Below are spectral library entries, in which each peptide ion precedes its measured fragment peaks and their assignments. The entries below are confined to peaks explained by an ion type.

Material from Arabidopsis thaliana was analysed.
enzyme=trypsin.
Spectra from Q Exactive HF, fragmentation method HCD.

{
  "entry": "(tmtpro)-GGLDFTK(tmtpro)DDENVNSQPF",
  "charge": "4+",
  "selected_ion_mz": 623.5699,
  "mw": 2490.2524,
  "productMz": [101.071,102.055,120.081,166.086,263.139,305.214,362.236,419.255,504.347,532.342,647.367,663.363,664.398,779.425,794.437,843.946,900.965],
  "ab": [11.16,28.23,100.00,7.40,80.18,56.99,8.75,24.77,8.26,24.98,86.26,9.02,12.91,10.50,10.19,8.58,11.25],
  "label": ["immonium Q","immonium E","immonium F","y1","y2","tag ion","b1","b2","a3","b3","b4","internal K(tmtpro)DD","b7(2+)","b9(2+)","b5","b10(2+)","b11(2+)"]
}
Confidence: very high, 99%

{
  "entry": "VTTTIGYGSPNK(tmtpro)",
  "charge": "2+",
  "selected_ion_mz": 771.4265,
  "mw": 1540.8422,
  "productMz": [136.076,157.097,173.129,175.108,183.113,185.092,187.145,193.097,201.124,203.103,215.139,221.092,272.161,284.160,305.214,375.226,385.208,403.217,451.320,565.363,662.416,749.448,788.458,806.469,969.531,1008.541,1026.553,1139.637],
  "ab": [8.50,3.54,10.55,3.98,8.57,19.06,6.95,4.30,26.83,6.09,5.32,6.63,4.27,12.31,16.24,3.55,31.40,3.56,33.54,12.57,100.00,20.59,5.10,37.45,11.21,4.33,31.13,4.05],
  "label": ["immonium Y","internal SP-28","a2","internal TT-28","b2-18","internal SP","internal TI-28","internal GY-28","b2","internal TT","internal TI","internal GY","internal TIG","b3-18","tag ion","a4","b4-18","b4","y1","y2","y3","y4","y5-18","y5","y6","y7-18","y7","y8"]
}
Confidence: very high, 99%

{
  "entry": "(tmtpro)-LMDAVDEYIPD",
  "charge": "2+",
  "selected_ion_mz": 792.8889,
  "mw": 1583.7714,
  "productMz": [102.055,136.076,231.098,305.213,390.302,418.298,549.338,664.366,735.402,834.468,949.495,1078.539],
  "ab": [6.76,100.00,39.58,2.58,1.71,7.43,4.61,12.51,20.00,8.98,13.27,20.73],
  "label": ["immonium E","immonium Y","y2","tag ion","a1","b1","b2","b3","b4","b5","b6","b7"]
}
Confidence: very high, 99%

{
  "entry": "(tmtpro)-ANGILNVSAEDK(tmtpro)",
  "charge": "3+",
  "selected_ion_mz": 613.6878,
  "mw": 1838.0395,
  "productMz": [102.056,159.077,169.097,186.124,187.108,214.119,228.135,305.214,376.252,451.320,490.295,547.317,566.347,660.400,677.376,695.390,766.426,773.484,853.459,887.527],
  "ab": [9.17,7.92,7.08,10.39,5.29,5.59,21.85,34.06,16.96,71.05,18.05,89.40,32.33,100.00,5.54,22.49,14.80,32.51,21.05,26.65],
  "label": ["immonium E","internal SA","internal VS-18","internal NV-28","internal VS","internal NV","internal LN","tag ion","b1","y1","b2","b3","y2","b4","y3-18","y3","y4","b5","y5","b6"]
}
Confidence: very high, 99%

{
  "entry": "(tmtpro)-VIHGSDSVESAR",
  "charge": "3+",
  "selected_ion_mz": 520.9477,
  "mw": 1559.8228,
  "productMz": [102.055,110.072,112.087,158.092,175.119,305.214,327.717,333.188,376.288,404.283,462.231,517.367,522.739,561.301,648.331,763.355,907.411],
  "ab": [8.44,100.00,10.14,19.58,69.93,22.82,10.22,7.47,9.41,49.34,6.06,44.91,7.38,4.77,16.85,6.18,35.37],
  "label": ["immonium E","immonium H","immonium R-17","y1-17","y1","tag ion","b3(2+)","y3","a1","b1","y4","b2","y10(2+)","y5","y6","y7","y9"]
}
Confidence: very high, 99%

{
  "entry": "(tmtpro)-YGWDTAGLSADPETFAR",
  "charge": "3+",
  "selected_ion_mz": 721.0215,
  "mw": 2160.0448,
  "productMz": [120.081,136.076,143.118,145.097,158.092,159.076,159.091,171.113,173.092,175.119,189.087,199.071,199.107,201.123,217.082,227.102,229.129,230.113,240.134,244.108,246.156,258.145,274.103,305.214,310.139,328.150,360.687,376.197,393.224,440.282,468.277,494.272,525.299,623.314,683.383,702.356,703.341,711.377,826.404,835.393,906.429,909.440,927.451,993.461,998.487,1055.509,1163.568],
  "ab": [14.26,8.83,24.02,9.40,9.77,16.39,43.54,10.80,13.62,50.94,7.38,34.86,14.75,9.52,8.40,32.61,12.72,9.74,10.86,8.89,9.99,9.53,12.97,18.57,11.34,19.59,11.83,7.95,11.19,13.23,59.18,48.04,89.03,12.91,24.06,10.11,16.69,57.23,100.00,24.72,21.05,28.27,27.47,46.43,16.12,54.34,16.67],
  "label": ["immonium F","immonium Y","internal GL-28","internal TA-28","y1-17","internal SA","immonium W","internal GL","internal TA","y1","internal DT-28","internal DT-18","internal PE-28","internal LS","internal DT","internal PE","y2-17","internal TAG","internal GLS-18","internal GW","y2","internal GLS","internal SAD","tag ion","internal PET-18","internal PET","y6(2+)","y3-17","y3","a1","b1","y4","b2","y5","a3","y6-18","y6-17","b3","b4","y7","y8","b5-18","b5","y9","b6","b7","y11"]
}
Confidence: very high, 99%